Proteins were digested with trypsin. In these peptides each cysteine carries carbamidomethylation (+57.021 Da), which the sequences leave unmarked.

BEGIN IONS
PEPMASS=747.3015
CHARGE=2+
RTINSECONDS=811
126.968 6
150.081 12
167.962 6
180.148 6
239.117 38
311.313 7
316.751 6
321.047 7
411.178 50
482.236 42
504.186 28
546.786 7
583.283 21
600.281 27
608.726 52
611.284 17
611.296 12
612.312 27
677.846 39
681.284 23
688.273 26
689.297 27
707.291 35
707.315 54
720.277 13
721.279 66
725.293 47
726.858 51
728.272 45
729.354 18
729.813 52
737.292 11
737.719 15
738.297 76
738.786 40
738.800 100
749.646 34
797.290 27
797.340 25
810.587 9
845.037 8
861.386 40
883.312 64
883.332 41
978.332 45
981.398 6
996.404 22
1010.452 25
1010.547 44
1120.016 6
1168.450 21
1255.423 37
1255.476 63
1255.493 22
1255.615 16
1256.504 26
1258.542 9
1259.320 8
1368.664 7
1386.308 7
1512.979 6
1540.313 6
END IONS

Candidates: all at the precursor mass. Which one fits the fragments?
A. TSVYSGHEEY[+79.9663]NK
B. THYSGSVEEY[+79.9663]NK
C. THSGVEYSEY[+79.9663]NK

Answer: C
Matches (b and y ions) = 2 for A, 4 for B and 8 for C.

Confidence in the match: very high, 99%
Interpreted peaks: 239.117 is b_2, 482.236 is b_5, 504.186 is y_3, 583.283 is a_6, 611.284 is b_6, 688.273 is y_11-NH3^2+, 720.277 is y_5, 738.297 is parent-H2O^2+, 738.786 is parent-NH3^2+, 738.800 is parent-H2O^2+ 13C, 861.386 is b_8, 883.332 is y_6, 1168.450 is y_9, 1255.493 is y_10, 1256.504 is y_10 13C